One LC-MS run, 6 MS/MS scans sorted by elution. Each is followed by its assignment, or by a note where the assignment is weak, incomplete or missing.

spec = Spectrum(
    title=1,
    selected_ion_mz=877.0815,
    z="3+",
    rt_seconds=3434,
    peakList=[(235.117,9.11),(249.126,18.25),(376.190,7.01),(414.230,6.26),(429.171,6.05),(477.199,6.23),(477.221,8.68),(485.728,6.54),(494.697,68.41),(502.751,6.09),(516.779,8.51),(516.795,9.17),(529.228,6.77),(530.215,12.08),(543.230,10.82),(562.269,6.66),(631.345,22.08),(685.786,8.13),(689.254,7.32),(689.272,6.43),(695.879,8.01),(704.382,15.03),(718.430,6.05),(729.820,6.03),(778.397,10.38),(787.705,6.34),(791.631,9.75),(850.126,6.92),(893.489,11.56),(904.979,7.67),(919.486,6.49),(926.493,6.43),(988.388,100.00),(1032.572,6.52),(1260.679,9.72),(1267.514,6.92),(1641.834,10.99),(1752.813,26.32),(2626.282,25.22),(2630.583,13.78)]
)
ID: ALSENKYLLVEFYAP[Oxidation]WC[Carbamidomethyl]GHC[Carbamidomethyl]R
Estimated probability: 25%
Alternatives: ALSENKYLLVEFYAPW[Oxidation]C[Carbamidomethyl]GHC[Carbamidomethyl]R, probability 15%
The doubt is over which residue is modified.
Marked peaks, taking the likeliest candidate:
494.697: y7^2+
516.795: b9^2+
529.228: y4
530.215: y8^2+
689.254: y5
704.382: b12^2+
919.486: b8
988.388: y7
1032.572: b9
1260.679: b11
1641.834: b14

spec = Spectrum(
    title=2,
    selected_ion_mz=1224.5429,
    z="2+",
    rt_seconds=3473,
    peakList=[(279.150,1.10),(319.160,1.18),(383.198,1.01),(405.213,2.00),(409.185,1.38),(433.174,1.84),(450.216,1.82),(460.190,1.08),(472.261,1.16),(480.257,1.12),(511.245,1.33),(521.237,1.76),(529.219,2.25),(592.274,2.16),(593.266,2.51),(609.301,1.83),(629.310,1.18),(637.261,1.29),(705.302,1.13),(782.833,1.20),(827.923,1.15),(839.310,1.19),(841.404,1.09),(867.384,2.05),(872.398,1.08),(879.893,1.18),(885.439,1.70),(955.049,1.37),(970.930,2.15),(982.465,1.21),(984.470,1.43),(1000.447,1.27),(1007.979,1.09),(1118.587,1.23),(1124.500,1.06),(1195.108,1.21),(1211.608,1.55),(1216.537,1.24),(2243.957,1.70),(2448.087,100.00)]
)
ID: not identified

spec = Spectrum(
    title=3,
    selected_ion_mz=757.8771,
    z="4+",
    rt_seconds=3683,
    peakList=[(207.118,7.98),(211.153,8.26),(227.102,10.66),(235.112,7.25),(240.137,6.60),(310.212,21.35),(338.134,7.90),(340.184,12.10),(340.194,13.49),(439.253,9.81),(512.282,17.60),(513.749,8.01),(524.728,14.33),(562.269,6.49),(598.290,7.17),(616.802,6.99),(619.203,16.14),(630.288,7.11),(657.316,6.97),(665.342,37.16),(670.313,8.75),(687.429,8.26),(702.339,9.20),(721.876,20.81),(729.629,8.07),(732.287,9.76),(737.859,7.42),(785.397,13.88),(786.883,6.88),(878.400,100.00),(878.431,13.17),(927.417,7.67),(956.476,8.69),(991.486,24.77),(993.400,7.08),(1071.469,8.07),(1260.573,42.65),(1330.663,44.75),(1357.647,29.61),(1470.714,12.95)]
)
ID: YASIC[Carbamidomethyl]QMHGIVPIVEPEILPDGD[Dehydrated]HDLK
Estimated probability: 20%
Alternatives: YASIC[Carbamidomethyl]QMHGIVPIVEPEILPD[Dehydrated]GDHDLK, probability 20%
The doubt is over which residue is modified.
Marked peaks, taking the likeliest candidate:
227.102: internal-EP
235.112: b2
310.212: internal-IVP
340.184: internal-PEI
439.253: internal-PIVE
512.282: y4
524.728: b9^2+
657.316: y12-NH3^2+
670.313: b12-H2O^2+
785.397: b14^2+
878.400: y8
991.486: y9
1260.573: b11
1330.663: y12
1357.647: b12
1470.714: b13

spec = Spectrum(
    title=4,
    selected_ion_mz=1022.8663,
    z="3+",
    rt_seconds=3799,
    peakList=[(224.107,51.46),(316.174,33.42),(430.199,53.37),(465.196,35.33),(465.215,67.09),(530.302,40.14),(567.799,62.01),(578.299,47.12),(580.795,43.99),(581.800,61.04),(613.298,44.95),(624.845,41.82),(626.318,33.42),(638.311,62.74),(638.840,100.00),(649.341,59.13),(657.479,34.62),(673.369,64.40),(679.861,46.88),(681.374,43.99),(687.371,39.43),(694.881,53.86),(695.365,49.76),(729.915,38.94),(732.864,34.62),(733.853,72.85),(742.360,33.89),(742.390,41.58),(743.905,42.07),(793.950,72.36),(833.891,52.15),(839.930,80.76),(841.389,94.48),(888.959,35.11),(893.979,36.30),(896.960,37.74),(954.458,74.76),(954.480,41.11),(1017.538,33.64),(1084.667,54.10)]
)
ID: [Formyl]-HIADLAGNKDVILPVPAFNVINGGSHAGNK
Estimated probability: 35%
Marked peaks:
224.107: b4-H2O^2+
465.215: b4
578.299: b5
581.800: b11^2+
613.298: y6
649.341: b6
694.881: b13^2+
732.864: y15-H2O^2+
839.930: y17^2+
841.389: y9
954.480: y10

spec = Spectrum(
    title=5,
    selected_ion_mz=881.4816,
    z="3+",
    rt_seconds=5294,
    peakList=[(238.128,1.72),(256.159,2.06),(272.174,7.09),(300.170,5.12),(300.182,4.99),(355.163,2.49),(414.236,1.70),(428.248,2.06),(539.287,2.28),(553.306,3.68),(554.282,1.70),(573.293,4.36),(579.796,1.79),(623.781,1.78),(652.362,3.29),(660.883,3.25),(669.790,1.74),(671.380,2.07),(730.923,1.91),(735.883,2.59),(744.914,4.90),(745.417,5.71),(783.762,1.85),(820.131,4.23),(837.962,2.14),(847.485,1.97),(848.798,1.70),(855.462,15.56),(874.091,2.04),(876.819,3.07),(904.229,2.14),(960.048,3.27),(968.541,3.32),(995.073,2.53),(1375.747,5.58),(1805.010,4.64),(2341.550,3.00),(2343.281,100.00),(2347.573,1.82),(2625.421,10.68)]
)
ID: WLPAGEALLQMITIHLPSPVT[Formyl]AQK
Estimated probability: 35%
Marked peaks:
238.128: y4^2+
272.174: a2
300.170: b2
355.163: internal-PAGE
539.287: internal-PAGEAL
553.306: y10^2+
671.380: y6
837.962: b15^2+
855.462: y8
968.541: y9
995.073: y18^2+
1805.010: y16
2343.281: y22

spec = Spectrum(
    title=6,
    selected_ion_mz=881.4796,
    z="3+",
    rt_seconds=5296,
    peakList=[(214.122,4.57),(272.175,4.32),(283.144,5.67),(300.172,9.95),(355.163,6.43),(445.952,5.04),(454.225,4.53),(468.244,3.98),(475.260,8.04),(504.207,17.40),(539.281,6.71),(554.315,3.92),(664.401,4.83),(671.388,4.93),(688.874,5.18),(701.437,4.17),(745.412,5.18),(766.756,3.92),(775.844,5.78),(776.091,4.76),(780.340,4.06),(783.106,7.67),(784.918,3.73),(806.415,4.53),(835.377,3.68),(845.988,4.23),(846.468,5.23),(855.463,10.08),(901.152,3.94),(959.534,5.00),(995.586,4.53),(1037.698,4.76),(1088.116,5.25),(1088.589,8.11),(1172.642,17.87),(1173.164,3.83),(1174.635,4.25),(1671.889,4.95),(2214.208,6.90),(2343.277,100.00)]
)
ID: none found

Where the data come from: The study characterises the host–parasite interface between Ligula intestinalis plerocercoids and their fish host, the common bream. Proteomes of tegumental washes from the parasite surface and of body cavity washes from infected and uninfected bream were compared, with each sample run in duplicate. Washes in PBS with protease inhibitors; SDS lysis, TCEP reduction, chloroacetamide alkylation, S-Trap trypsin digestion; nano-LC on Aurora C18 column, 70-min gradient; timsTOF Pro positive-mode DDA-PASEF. Cleaved with trypsin. Run on timsTOF Pro.